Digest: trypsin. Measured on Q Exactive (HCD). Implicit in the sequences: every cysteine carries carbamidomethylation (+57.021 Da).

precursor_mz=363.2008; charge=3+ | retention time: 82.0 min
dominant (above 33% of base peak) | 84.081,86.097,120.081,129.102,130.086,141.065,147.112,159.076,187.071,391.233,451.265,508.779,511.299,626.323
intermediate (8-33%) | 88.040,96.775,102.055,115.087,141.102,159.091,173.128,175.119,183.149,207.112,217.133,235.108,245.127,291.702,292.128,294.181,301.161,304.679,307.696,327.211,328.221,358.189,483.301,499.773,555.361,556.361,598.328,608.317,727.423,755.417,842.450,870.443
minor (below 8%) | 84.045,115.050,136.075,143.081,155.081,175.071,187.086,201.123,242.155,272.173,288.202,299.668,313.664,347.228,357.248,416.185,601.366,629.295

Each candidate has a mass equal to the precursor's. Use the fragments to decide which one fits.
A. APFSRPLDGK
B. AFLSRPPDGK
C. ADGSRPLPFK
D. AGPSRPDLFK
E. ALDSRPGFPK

Answer: C
Matched b and y ions: 2 for A, 2 for B, 7 for C, 3 for D and 3 for E.

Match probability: 0.99
Fragment ions: 147.11 y1; 451.27 y8++; 129.10 y1-H2O; 86.10 L/I immonium; 508.78 y9++; 84.08 K-NH3 immonium; 130.09 y1-NH3; 391.23 y3; 159.08 a2; 120.08 F immonium; 187.07 b2; 294.18 y2; 499.77 y9-H2O++; 245.13 internal PF; 217.13 internal PF-CO; 88.04 D immonium; 235.11 b5-H2O++; 301.16 internal GSR; 416.19 internal DGSR; 601.37 y5